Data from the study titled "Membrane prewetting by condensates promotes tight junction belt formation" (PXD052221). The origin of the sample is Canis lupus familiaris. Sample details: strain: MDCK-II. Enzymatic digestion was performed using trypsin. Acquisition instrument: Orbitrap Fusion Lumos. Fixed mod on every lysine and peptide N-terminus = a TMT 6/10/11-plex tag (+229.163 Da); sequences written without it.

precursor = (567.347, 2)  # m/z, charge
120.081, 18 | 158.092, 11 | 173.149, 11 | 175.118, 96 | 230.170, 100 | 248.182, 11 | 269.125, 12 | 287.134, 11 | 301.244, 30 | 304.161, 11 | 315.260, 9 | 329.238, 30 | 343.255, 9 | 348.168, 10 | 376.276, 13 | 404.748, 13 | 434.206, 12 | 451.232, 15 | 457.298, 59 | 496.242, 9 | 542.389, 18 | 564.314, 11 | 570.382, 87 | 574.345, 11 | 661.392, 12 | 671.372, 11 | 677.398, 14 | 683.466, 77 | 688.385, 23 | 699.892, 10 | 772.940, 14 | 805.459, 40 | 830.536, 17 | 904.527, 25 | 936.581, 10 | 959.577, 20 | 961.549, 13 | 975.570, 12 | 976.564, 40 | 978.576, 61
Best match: VQLIFER
Conf.: 99%
Alternative assignments: n/a
Modified residues: only the fixed ones; Elemental formula: C50[13C]4H89N12[15N]O13; Share of listed intensity explained: 67%; Backbone bonds with an ion: 6 of 6; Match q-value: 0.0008; Observed mass: 1132.679 Da
Fragment matches: 120.081 imm(F), 158.092 y1-NH3, 175.118 y1, 230.170 cleaved tag, 287.134 y2-NH3, 301.244 a1, 304.161 y2, 329.238 b1, 434.206 y3-NH3, 451.232 y3, 457.298 b2, 542.389 a3, 564.314 y4, 570.382 b3, 677.398 y5, 683.466 b4, 805.459 y6, 830.536 b5, 959.577 b6